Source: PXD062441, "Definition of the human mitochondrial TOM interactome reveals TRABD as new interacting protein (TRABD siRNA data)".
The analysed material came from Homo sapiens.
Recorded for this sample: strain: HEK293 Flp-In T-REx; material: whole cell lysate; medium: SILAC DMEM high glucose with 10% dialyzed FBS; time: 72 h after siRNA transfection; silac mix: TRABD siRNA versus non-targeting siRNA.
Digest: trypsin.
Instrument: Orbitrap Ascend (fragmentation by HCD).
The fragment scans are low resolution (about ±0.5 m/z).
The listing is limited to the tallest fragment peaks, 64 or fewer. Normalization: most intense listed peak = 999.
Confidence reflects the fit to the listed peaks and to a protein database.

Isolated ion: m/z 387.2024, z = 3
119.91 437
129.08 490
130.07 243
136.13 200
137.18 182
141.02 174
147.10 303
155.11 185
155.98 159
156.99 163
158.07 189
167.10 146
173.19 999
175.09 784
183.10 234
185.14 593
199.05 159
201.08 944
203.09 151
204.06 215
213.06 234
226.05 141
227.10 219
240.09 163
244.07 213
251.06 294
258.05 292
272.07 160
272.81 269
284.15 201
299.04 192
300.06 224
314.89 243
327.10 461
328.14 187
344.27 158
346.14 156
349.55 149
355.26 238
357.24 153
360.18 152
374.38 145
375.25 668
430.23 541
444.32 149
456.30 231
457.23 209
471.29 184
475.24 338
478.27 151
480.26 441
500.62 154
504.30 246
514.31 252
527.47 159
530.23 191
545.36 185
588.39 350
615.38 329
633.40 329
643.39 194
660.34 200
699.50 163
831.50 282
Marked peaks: 173.19 (a2), 201.08 (b2), 175.09 (y1), 480.26 (y8^2+), 615.38 (b6), 258.05 (b3), 183.10 (b2-H2O), 158.07 (y1-NH3), 545.36 (y4), 240.09 (b3-H2O), 357.24 (b4)
Leading candidate: LSGVEEELQR (prob. 0.55)
Measured neutral mass: 1158.585 Da